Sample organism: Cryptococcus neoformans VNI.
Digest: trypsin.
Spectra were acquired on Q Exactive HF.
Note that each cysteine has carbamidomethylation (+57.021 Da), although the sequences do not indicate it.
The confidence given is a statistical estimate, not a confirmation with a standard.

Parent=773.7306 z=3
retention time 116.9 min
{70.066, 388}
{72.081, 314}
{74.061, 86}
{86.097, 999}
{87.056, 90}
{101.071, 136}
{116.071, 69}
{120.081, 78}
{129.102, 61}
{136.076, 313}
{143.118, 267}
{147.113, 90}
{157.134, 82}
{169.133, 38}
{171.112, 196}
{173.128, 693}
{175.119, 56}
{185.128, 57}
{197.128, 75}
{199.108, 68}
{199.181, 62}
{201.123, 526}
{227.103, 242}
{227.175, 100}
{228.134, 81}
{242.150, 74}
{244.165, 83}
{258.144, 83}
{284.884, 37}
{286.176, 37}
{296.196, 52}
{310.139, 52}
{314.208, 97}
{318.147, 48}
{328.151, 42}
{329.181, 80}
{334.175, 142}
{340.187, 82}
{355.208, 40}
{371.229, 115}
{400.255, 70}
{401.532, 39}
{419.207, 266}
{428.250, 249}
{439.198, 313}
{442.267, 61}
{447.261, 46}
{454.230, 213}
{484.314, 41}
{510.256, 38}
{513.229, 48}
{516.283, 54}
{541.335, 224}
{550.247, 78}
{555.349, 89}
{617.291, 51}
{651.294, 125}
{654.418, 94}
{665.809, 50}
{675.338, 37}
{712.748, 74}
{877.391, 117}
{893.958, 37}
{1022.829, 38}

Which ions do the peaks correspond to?
175.119 = y1 +R | 419.207 = y3 +PM[Oxidation] | 550.247 = y4 +M | 651.294 = y5 +T | 877.391 = y7 +PE | 439.198 = y7^2 | 665.809 = y11^2 | 171.112 = b2 +AV | 258.144 = b3 +S | 428.250 = b5 +GL | 541.335 = b6 +I | 654.418 = b7 +L | 355.208 = y3-64 | 143.118 = a2 | 400.255 = a5 | 157.134 = internal-LA-28 | 185.128 = internal-LA | 199.108 = internal-PE-28 | 199.181 = internal-LI-28 | 227.103 = internal-PE | 227.175 = internal-LI | 228.134 = internal-LN | 286.176 = internal-LAT | 310.139 = internal-PET-18 | 328.151 = internal-PET | 340.187 = internal-PEL | 371.229 = internal-SGLI | 454.230 = internal-PELN | 70.066 = Imm-P | 72.081 = Imm-V | 74.061 = Imm-T | 86.097 = Imm-L/I | 87.056 = Imm-N | 136.076 = Imm-Y

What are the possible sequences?
AVSGLILATYPELNPETMPM[Oxidation]R
Confidence in the match: almost certain, 98%

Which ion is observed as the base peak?
The identity of the m/z 86.097 peak is Imm-L/I: the immonium ion of leucine or isoleucine.